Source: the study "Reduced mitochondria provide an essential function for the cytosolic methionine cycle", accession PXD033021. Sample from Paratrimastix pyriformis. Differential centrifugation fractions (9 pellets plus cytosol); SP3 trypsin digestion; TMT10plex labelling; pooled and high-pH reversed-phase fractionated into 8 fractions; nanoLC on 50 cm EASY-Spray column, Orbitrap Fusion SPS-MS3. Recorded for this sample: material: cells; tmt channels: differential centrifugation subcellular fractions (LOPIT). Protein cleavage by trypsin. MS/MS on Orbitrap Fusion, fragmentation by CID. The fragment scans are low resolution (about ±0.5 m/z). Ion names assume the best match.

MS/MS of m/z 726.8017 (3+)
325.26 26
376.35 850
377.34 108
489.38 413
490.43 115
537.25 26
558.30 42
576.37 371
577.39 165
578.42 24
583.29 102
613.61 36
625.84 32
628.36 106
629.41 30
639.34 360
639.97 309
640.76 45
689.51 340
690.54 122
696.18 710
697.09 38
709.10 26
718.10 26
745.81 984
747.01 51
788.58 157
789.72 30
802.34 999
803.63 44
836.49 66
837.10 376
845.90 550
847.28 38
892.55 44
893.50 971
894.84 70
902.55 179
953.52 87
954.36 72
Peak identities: 376.35 y1; 489.38 y2; 576.37 y3; 689.51 y4; 788.58 y5; 613.61 y9++; 628.36 b4; 953.52 b7; 583.29 b9++; 639.34 b10++; 696.18 b11++; 745.81 b12++; 802.34 b13++; 845.90 b14++; 902.55 b15++; 558.30 y3-H2O; 836.49 b14-H2O++; 377.34 y1 isotope; 490.43 y2 isotope; 577.39 y3 isotope; 629.41 b4 isotope; 690.54 y4 isotope; 789.72 y5 isotope
Top hit: [+229.1629]-ALTLPLDPNLLVISLK[+229.1629]
Posterior probability: 90%
Theoretical neutral mass: 2177.3805 Da | Matched intensity: 76% | Bonds covered: 9 of 15